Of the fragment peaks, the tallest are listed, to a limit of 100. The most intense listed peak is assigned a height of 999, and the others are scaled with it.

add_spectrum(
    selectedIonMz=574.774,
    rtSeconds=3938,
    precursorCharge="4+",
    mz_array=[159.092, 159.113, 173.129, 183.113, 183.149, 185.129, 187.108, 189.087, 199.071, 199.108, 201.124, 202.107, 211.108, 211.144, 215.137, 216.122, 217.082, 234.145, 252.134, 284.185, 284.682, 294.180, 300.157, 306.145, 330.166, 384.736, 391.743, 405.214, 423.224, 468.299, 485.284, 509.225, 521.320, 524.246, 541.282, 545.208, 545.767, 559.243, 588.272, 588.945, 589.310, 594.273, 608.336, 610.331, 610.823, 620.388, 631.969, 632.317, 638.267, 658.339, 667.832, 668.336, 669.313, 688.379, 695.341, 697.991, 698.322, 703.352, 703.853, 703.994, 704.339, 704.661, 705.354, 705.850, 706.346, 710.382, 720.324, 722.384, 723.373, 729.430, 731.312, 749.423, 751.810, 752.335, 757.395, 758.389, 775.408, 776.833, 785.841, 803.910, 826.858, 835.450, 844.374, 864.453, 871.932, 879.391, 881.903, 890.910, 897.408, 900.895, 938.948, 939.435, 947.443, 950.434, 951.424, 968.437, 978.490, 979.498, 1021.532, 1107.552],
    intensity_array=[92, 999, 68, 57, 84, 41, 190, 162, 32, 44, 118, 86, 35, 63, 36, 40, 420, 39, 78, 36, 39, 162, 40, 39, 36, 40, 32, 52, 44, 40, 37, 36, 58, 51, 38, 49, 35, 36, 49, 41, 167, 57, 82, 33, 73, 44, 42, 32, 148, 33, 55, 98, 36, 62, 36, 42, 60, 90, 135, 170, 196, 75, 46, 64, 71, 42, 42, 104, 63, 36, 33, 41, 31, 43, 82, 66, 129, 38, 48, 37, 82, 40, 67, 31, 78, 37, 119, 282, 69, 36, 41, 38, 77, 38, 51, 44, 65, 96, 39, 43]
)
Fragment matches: 294.18 (y2+ +FK); 423.22 (y3+ +E); 608.34 (y5+ +GK); 722.38 (y6+ +N); 1021.53 (y8+ +WL); 720.32 (y11++ +HQD[+37.9469]); 785.84 (y12++ +M); 890.91 (y14++ +PI); 594.27 (y14+++); 947.44 (y15++ +L); 631.97 (y15+++); 703.99 (y17+++ +SE); 187.11 (b2+ +SV); 638.27 (b11++); 731.31 (b12++ +W); 405.21 (y3-H2O+); 705.35 (y6-NH3+); 776.83 (y12-H2O++); 881.90 (y14-H2O++); 938.95 (y15-NH3++); 159.11 (a2+); 330.17 (internal SEL); 159.09 (immonium W)
Peptide: SVSELPIMHQDWLNGKEFK, carrying a calcium ion in place of two protons (+37.947 Da) at an undetermined site, 90%

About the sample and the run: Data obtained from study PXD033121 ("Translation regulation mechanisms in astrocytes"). Organism of origin: Mus musculus. Proteins were cut into peptides with trypsin. The fragmentation method was HCD, and the measurements were made on Q Exactive HF.